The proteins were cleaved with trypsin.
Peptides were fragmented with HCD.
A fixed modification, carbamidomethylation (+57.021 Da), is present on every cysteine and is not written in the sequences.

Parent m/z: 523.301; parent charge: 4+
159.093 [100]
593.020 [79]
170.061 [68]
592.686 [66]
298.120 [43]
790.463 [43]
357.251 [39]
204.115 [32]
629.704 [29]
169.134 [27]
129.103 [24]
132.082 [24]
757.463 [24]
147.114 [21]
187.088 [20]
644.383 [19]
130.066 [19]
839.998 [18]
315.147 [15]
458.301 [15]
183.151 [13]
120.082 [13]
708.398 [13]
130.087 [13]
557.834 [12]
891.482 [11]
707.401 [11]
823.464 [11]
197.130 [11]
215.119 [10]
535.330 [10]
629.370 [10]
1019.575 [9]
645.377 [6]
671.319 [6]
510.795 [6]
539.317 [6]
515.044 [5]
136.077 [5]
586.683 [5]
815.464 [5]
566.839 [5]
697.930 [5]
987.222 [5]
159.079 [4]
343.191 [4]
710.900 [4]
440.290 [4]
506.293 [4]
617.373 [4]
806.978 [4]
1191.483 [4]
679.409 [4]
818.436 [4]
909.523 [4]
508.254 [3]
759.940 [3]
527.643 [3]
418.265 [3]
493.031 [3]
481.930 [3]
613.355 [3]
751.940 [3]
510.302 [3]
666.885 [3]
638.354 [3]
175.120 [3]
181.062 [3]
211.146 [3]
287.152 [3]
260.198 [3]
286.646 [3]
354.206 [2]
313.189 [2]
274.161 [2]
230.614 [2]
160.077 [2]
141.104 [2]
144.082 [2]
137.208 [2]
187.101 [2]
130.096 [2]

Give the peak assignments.
  159.093 Imm-W
  593.020 y15^3+i
  592.686 y15^3
  298.120 b2-17
  790.463 y13^2
  357.251 y3
  169.134 int(PV-28)
  129.103 y1-18
  757.463 y6
  147.114 y1
  644.383 y5
  839.998 y14^2
  315.147 b2
  458.301 y4
  183.151 int(PI-28)
  130.087 y1-17
  707.401 int(PVWRPA)
  197.130 int(PV)
  535.330 y9^2
  343.191 int(WR)
  440.290 y4-18
  211.146 int(PI)
  287.152 a2
  260.198 y2
  313.189 int(PSK)

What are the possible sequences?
{"WQPVWRPAPSKLWTPIK": 0.99}

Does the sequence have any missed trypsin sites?
1 missed, following K11.

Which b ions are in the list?
b2.